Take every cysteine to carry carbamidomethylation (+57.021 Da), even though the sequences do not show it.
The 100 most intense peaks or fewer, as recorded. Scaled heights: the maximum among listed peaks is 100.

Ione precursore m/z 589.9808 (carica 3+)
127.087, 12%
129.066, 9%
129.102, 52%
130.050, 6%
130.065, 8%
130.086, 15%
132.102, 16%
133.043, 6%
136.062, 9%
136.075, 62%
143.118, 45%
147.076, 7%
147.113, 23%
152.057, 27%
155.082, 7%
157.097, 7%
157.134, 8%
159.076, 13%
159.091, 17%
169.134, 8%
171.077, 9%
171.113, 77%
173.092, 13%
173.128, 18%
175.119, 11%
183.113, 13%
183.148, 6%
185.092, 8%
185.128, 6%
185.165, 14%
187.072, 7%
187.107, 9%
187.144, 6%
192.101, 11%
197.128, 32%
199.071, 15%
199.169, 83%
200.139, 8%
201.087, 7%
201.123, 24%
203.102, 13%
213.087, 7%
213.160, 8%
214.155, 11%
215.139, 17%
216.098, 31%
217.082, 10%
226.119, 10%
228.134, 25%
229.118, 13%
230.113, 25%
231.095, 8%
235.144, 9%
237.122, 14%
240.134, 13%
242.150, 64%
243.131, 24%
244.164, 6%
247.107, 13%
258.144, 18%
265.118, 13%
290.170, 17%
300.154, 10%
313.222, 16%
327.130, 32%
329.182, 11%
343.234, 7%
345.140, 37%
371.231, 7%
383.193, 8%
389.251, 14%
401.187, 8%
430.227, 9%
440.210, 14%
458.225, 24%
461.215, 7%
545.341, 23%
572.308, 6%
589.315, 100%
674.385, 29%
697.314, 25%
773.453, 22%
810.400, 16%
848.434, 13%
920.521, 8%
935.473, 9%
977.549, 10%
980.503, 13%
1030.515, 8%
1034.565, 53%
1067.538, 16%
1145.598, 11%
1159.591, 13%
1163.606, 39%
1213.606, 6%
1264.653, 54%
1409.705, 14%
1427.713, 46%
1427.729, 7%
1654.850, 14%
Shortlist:
1. LGAVYTEGGFVEGVNKK [almost certain]
Monoisotopic mass: 1766.9203 Da
Matched intensity: 41%
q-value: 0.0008
From protein: Bile salt-activated lipase (Cel, Q64285)
Order taken from the database: G13-V14, N15-K16
Peaks accounted for:
m/z 147.113: y1
m/z 389.251: y3
m/z 545.341: y5
m/z 674.385: y6
m/z 773.453: y7
m/z 920.521: y8
m/z 977.549: y9
m/z 1034.565: y10
m/z 1163.606: y11
m/z 1264.653: y12
m/z 1427.713: y13
m/z 1654.850: y16
m/z 171.113: b2
m/z 242.150: b3
m/z 129.102: y1-H2O
m/z 130.086: y1-NH3
m/z 329.182: y6-NH3++
m/z 1145.598: y11-H2O
m/z 1409.705: y13-H2O
m/z 143.118: a2
m/z 214.155: a3
m/z 228.134: GAV internal
m/z 345.140: TEGG internal
m/z 136.075: immonium Y

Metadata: The sample was prepared from Mus musculus. The sample: strain: NOD; material: pancreatic islets. Cleaved with trypsin. Spectrometer: timsTOF. Processing: isotope clusters collapsed and converted to charge 1; other peaks left as measured.